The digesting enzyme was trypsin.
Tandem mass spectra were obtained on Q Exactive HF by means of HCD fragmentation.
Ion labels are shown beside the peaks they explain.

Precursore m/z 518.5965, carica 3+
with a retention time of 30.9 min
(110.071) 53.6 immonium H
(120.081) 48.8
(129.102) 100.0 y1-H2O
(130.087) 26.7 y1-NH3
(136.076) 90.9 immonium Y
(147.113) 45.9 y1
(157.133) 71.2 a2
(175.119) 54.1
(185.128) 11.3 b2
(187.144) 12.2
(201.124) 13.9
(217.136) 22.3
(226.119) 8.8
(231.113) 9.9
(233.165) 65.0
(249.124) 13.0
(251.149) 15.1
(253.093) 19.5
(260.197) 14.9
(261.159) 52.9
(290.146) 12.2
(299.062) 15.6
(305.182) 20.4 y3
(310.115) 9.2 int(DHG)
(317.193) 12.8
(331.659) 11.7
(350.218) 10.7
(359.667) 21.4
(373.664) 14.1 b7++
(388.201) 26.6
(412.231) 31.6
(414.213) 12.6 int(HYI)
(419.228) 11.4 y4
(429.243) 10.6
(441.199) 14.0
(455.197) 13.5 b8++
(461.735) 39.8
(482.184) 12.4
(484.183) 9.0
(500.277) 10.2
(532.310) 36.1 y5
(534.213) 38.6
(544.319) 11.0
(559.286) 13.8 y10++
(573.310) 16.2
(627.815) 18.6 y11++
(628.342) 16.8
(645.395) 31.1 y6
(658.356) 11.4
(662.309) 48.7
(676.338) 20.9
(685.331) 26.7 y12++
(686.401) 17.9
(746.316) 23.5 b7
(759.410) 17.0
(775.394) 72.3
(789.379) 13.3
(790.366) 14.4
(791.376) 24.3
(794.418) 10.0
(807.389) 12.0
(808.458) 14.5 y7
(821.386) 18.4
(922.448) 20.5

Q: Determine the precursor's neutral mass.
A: Subtract 1.00728 from the m/z and multiply the result by 3: 1552.768 Da.

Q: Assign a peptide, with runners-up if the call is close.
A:
1. AIDHGDHYILNGTK (high, 99%)